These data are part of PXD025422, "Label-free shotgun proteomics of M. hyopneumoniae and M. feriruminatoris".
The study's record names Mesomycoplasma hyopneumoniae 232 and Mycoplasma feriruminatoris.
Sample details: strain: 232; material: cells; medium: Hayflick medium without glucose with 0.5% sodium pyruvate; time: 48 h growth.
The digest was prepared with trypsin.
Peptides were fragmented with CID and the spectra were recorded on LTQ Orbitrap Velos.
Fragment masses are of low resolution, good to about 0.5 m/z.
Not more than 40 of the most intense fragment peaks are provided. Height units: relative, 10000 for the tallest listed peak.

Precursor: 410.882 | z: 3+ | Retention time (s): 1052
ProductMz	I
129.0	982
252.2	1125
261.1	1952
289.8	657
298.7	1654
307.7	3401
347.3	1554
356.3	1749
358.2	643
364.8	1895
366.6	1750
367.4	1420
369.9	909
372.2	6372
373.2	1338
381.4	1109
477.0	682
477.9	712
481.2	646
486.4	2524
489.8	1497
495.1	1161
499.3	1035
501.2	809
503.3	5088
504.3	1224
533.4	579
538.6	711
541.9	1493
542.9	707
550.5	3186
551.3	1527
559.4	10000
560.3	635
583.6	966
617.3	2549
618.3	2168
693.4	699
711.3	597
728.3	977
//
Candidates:
* IKQEN[Deamidated]NLENK (0.50)
* IKQENN[Deamidated]LENK (0.50)
Source protein: Trigger factor (tig, Q601G9)
Residues: 456-465
Species: Mesomycoplasma hyopneumoniae
Neutral mass: 1229.624 Da
Assignments (best match): y(2) at 261.1, y(4) at 503.3, y(4)²⁺ at 252.2, y(5) at 617.3, y(6)²⁺ at 366.6, y(8)²⁺ at 495.1, y(9)²⁺ at 559.4, b(4) at 499.3, b(5)²⁺ at 307.7, b(6) at 728.3, b(6)²⁺ at 364.8, y(1)-H2O at 129.0, y(3)-H2O at 372.2, b(4)-H2O at 481.2, b(5)-H2O²⁺ at 298.7, b(6)-NH3 at 711.3, b(8)-H2O²⁺ at 477.0, y(3)-H2O 13C at 373.2, y(4) 13C at 504.3